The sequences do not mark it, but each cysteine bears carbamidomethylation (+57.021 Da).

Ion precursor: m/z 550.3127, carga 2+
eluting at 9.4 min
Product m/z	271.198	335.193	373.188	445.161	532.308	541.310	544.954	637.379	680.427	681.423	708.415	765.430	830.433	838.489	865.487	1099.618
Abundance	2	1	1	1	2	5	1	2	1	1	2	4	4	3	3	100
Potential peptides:
1) IRPQAAAGTSK, fairly confident, 90%
Modified residues: none
Chemical formula: C46H82N16O15
Precursor error: -3.4 ppm
Share of listed intensity explained: 89%
Backbone bonds with an ion: 4 of 10
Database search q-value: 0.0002
Protein: Glycoside hydrolase family 2 sugar binding (Amuc_0290, B2UMS6)
Residues: 187-197
Organism: Akkermansia muciniphila
Measured neutral mass: 1098.611 Da
Stretches of unproven order: I1-R2, P3-A6, T9-K11
Peak annotations:
precursor 1099.618
precursor-H2O^2+ 541.310
b8 765.430
y9 830.433
b7 708.415
b6 637.379
y3 335.193

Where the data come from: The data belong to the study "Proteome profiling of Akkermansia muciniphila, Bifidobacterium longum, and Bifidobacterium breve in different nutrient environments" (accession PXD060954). Organism(s): Akkermansia muciniphila ATCC BAA-835. Experimental condition: strain: ATCC BAA-835; treatment: monoculture; medium: BHI base medium; material: cell pellet; time: 24 h. Proteolysis: trypsin. Measurements were performed with timsTOF Pro as the instrument.